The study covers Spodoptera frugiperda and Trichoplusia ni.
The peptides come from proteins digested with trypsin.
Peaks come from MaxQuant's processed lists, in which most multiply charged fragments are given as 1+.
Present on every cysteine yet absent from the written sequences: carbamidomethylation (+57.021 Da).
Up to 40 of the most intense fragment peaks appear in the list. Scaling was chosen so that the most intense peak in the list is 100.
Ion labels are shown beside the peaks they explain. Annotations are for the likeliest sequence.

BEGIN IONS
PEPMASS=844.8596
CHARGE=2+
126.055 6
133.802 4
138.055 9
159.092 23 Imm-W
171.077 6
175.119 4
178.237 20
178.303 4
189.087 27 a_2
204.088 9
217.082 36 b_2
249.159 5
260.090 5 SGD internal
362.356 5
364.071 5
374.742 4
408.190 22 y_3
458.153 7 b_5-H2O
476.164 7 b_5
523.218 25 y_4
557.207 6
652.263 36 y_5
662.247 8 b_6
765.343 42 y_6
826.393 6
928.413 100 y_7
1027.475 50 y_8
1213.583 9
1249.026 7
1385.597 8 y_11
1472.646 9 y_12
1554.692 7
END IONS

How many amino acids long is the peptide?
It has 14 residues.

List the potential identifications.
SESGDWVYLEDCTK, 99%